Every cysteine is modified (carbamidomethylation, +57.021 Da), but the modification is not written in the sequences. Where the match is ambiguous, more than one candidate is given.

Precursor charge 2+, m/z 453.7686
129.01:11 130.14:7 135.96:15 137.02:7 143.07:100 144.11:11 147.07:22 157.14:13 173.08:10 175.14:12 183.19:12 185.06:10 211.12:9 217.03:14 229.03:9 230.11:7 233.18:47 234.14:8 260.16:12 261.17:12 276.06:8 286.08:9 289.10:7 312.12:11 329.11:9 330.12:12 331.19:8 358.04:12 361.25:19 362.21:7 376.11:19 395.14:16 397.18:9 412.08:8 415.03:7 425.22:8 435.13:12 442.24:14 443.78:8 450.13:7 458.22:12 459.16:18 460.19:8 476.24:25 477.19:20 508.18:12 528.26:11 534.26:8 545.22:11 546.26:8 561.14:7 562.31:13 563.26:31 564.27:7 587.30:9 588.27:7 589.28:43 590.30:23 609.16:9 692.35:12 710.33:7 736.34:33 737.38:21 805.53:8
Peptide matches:
* GIFIDTIK, 0.99
Elemental formula: C43H71N9O12 | Mass error: +0.5 ppm | Backbone bonds with an ion: 7 of 7 | Protein match: Ribose/galactose/methyl galactoside import ATP-binding protein (Tery_0800, Q117V7) | Location: 116-123 | Protein's organism: Trichodesmium erythraeum | Neutral mass: 905.523 Da | Order taken from the database: none
Marked peaks: a2 143.07 | y1 147.07 | y2 260.16 | y3 361.25 | y7²⁺ 425.22 | y4-H2O 458.22 | y4-NH3 459.16 | y4 476.24 | b5-H2O 528.26 | y5 589.28 | y6 736.34

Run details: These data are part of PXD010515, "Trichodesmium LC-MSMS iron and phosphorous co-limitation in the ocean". Sampled organism(s): Trichodesmium erythraeum IMS101. Experimental condition: strain: IMS101. Digestion was done with trypsin. The spectra were recorded on Orbitrap Fusion. Fragment masses are of low resolution, good to about 0.5 m/z.